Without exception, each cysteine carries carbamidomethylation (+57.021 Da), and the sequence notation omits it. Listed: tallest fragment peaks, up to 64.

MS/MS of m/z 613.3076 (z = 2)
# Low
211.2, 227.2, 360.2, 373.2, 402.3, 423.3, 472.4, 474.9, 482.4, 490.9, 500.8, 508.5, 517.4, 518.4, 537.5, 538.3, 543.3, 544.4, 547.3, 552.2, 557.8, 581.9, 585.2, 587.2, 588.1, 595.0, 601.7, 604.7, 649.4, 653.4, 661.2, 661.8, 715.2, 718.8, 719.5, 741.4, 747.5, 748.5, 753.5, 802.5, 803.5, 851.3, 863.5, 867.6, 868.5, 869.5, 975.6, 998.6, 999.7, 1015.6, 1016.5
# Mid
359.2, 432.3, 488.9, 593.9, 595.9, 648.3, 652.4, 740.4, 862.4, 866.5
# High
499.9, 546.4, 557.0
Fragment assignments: 211.2 (b2) | 423.3 (y3) | 552.2 (y4) | 557.0 (y9^2) | 740.4 (y6) | 741.4 (y6+i) | 868.5 (y7) | 869.5 (y7+i) | 998.6 (y8-17) | 999.7 (y8-17+i) | 1015.6 (y8) | 1016.5 (y8+i)
ID: LPFQSTEFEK
Conf.: confident
Other possibilities: -
PTMs: none; Monoisotopic mass: 1224.6027 Da; Precursor mass error: -1.6 ppm; Explained intensity: 18%; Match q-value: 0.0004; Protein: LysM domain-containing protein (Tb05.45E22.300, Q57Z45); Residues: 405-414; Species: Trypanosoma brucei; Residues whose order the peaks leave open: S5-T6, F8-K10

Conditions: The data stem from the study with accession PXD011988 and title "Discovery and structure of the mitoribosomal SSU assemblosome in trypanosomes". The sample originates from Trypanosoma brucei brucei TREU927. Protease: trypsin. Data were collected on LTQ Orbitrap Elite. Expect fragment mass errors of up to 0.5 m/z.